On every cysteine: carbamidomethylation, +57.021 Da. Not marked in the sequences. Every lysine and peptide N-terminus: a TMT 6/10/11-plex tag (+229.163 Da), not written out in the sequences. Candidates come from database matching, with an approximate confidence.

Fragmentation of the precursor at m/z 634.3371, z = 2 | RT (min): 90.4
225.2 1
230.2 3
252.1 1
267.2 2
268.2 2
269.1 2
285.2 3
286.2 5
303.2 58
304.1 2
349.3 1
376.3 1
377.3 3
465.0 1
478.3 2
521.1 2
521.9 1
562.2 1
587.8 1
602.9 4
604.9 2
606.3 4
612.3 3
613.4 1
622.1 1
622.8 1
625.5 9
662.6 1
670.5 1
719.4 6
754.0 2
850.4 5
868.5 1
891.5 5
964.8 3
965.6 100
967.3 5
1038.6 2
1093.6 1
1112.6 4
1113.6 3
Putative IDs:
  FTQLMDQR - 99%
Theoretical neutral mass: 1266.6593 Da | Precursor error: +0.2 ppm | Backbone bonds with an ion: 5 of 7 | Measured neutral mass: 1266.660 Da | Residues whose order the peaks leave open: T2-Q3, Q7-R8
Labelled peaks:
y(2)-H2O: 285.2
y(2)-NH3: 286.2
y(2): 303.2
b(1): 377.3
b(3): 606.3
parent-H2O(2+): 625.5
b(4): 719.4
b(5): 850.4
y(7): 891.5
b(6): 965.6

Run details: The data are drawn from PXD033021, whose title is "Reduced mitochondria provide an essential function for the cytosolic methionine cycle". The material is from Paratrimastix pyriformis. Conditions of this sample: material: cells; tmt channels: differential centrifugation subcellular fractions (LOPIT). For digestion, trypsin was used. Instrument used: Orbitrap Fusion. Fragmentation used: CID. Low-resolution MS/MS; allow 0.5 m/z on fragment masses.